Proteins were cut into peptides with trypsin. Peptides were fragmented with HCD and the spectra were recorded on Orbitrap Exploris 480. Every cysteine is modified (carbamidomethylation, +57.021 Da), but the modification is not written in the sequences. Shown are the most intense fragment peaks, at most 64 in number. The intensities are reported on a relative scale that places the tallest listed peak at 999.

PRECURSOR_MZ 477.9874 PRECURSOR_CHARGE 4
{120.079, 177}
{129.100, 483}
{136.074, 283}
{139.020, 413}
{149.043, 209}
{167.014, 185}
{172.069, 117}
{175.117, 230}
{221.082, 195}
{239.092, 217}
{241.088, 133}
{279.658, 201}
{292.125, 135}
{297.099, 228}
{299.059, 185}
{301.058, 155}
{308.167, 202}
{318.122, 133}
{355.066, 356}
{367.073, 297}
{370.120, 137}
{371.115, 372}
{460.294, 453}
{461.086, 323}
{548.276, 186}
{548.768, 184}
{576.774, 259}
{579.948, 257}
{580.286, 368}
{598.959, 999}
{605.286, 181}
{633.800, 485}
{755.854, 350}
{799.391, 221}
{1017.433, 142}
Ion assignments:
y1 +R	175.117
y10²⁺	576.774
y11²⁺ +G	605.286
y12²⁺ +G	633.800
y14²⁺ +PF	755.854
y16³⁺ +AR	579.948
y17³⁺ +G	598.959
b3 +GGG	172.069
y2-NH3	318.122
int. YRDI	548.276
imm(F)	120.079
imm(Y)	136.074
y16³⁺ M+1	580.286
Proposed sequence: GGGARPFGGGGGYRDIVCR
P(correct): 90%
Theoretical neutral mass: 1907.9173 Da | Precursor mass error: +1.7 ppm